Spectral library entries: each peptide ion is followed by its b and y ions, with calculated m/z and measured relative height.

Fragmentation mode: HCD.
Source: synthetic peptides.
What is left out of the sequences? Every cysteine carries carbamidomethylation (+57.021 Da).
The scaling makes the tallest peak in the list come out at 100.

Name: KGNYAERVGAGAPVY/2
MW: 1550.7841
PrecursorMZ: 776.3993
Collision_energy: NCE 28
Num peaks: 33
182.081 4 y1
186.124 4 b2
281.150 6 y2
300.167 4 b3
378.202 75 y3
449.239 5 y4
463.230 4 b4
506.261 3 y5
509.769 2 y10^2
523.773 3 b10^2
534.267 3 b5
552.283 5 b11^2
577.298 1 y6
587.802 48 b12^2
634.320 3 y7
636.328 53 b13^2
663.310 3 b6
685.862 100 b14^2
712.352 2 y14^2
733.388 2 y8
819.411 4 b7
889.489 5 y9
918.479 5 b8
975.501 3 b9
1018.532 7 y10
1046.538 7 b10
1089.569 11 y11
1103.559 5 b11
1174.596 51 b12
1252.632 5 y12
1366.675 4 y13
1370.718 2 b14
1423.696 15 y14

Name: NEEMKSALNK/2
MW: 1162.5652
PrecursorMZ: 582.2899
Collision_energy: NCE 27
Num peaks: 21
147.113 40 y1
244.093 96 b2
261.156 48 y2
373.135 73 b3
374.240 16 y3
396.226 7 y7^2
445.277 16 y4
460.747 41 y8^2
504.176 24 b4
509.237 4 b9^2
525.268 54 y9^2
532.309 58 y5
632.271 4 b5
660.404 54 y6
719.303 8 b6
790.340 16 b7
791.444 76 y7
903.424 44 b8
920.487 100 y8
1017.467 20 b9
1049.530 3 y9

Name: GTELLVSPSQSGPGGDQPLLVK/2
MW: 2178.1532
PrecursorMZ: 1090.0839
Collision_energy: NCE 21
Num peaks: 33
147.113 4 y1
246.181 9 y2
288.119 3 b3
359.265 6 y3
401.203 9 b4
514.287 26 b5
569.402 13 y5
613.356 54 b6
697.461 6 y6
700.388 42 b7
740.394 11 y15^2
783.910 26 y16^2
833.444 14 y17^2
869.509 3 y8
884.472 3 b9
889.986 14 y18^2
946.528 5 y19^2
1011.049 2 y20^2
1012.531 7 b10
1023.583 9 y10
1099.563 6 b11
1156.584 6 b12
1167.637 15 y12
1295.695 4 y13
1382.727 3 y14
1479.780 92 y15
1482.707 5 b16
1566.812 100 y16
1610.766 10 b17
1665.881 22 y17
1778.965 3 y18
1820.902 4 b19
1933.987 3 b20

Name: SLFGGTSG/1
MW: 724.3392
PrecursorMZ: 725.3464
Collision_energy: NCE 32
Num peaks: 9
163.071 47 y2
201.123 100 b2
264.119 26 y3
348.192 28 b3
378.162 24 y5
405.213 9 b4
462.235 22 b5
525.230 66 y6
563.282 15 b6

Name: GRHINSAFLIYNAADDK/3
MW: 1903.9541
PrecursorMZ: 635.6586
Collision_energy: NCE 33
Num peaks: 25
147.113 8 y1
214.130 4 b2
262.140 26 y2
289.662 20 b5^2
333.178 41 b6^2
351.189 11 b3
368.696 54 b7^2
377.167 22 y3
442.230 54 b8^2
448.204 25 y4
464.273 9 b4
498.772 28 b9^2
519.241 26 y5
555.314 6 b10^2
578.316 7 b5
633.284 47 y6
665.348 7 b6
736.385 59 b7
796.347 100 y7
883.453 67 b8
909.431 56 y8
996.537 41 b9
1022.515 19 y9
1109.621 9 b10
1169.584 9 y10

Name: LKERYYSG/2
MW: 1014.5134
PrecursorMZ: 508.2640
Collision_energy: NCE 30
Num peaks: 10
163.071 24 y2
242.186 9 b2
371.229 17 b3
427.232 22 b6^2
451.722 60 y7^2
470.748 18 b7^2
690.393 5 b5
774.342 100 y6
853.457 17 b6
902.437 23 y7

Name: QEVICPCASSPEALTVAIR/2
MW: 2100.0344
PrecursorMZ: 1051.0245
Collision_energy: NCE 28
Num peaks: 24
175.119 2 y1
258.108 19 b2
288.203 2 y2
357.177 46 b3
359.240 10 y3
458.309 4 y4
470.261 25 b4
559.356 11 y5
630.292 19 b5
672.440 3 y6
736.382 28 y14^2
743.477 5 y7
816.398 36 y15^2
872.940 2 y16^2
958.412 2 b8
969.573 31 y9
1056.605 18 y10
1132.476 2 b10
1143.637 27 y11
1214.674 11 y12
1374.705 6 y13
1471.757 100 y14
1631.788 28 y15
1744.872 5 y16

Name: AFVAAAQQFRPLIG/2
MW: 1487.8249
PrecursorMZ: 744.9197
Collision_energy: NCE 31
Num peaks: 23
189.123 9 y2
219.113 100 b2
318.181 79 b3
389.218 39 b4
399.260 26 y4
460.255 26 b5
515.296 1 y9^2
531.293 16 b6
545.793 5 b10^2
555.361 38 y5
594.320 1 b11^2
659.351 4 b7
702.430 47 y6
787.410 5 b8
830.488 44 y7
934.478 3 b9
958.547 56 y8
1029.584 73 y9
1090.579 35 b10
1100.621 66 y10
1171.658 66 y11
1270.727 14 y12
1300.716 6 b12

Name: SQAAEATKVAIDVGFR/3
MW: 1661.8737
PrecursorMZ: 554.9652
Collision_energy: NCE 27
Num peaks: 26
175.119 2 y1
216.098 33 b2
287.135 11 b3
353.698 1 y6^2
358.172 2 b4
379.209 5 y3
394.201 1 b8^2
443.735 1 b9^2
478.277 12 y4
487.215 2 b5
502.798 3 y9^2
553.322 5 y10^2
588.840 9 y11^2
593.304 13 y5
653.362 16 y12^2
659.299 2 b7
688.880 28 y13^2
706.388 10 y6
724.399 100 y14^2
777.425 12 y7
787.394 2 b8
876.494 9 y8
886.463 1 b9
957.500 2 b10
1004.589 2 y9
1105.636 2 y10

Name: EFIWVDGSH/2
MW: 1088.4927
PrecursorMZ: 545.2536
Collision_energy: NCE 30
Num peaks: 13
156.077 27 y1
243.109 10 y2
277.118 61 b2
300.130 26 y3
350.656 8 y6^2
390.202 11 b3
407.198 7 y7^2
415.157 57 y4
514.226 77 y5
576.282 3 b4
700.305 100 y6
813.389 28 y7
960.457 2 y8